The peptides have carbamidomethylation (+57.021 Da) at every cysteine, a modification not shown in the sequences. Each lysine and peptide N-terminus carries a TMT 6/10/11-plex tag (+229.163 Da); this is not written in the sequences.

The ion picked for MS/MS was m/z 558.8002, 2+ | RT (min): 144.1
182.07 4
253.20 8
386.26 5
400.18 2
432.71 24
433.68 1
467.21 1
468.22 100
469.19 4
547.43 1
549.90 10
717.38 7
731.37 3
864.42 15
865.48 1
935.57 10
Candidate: GVPSFFAY (high, 99%)
Matched intensity: 33% | Bonds covered: 4 of 7 | Protein match: 5'-3' exoribonuclease (PAPYR_5713, A0ABQ8UGZ1) | Organism: Paratrimastix pyriformis | Residues the ladder does not order: G1-V2, P3-F5
Assigned peaks:
* 182.07 = y1
* 253.20 = y2
* 386.26 = b2
* 400.18 = y3
* 549.90 = precursor-H2O++
* 717.38 = b5
* 731.37 = y6
* 864.42 = b6
* 865.48 = b6 isotope
* 935.57 = b7

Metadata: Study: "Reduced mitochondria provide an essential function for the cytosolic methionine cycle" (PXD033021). The sample derives from Paratrimastix pyriformis. The sample: material: cells; tmt channels: differential centrifugation subcellular fractions (LOPIT). Protease used: trypsin. How were the spectra acquired? On Orbitrap Fusion, using CID. Fragment tolerance: 0.5 m/z.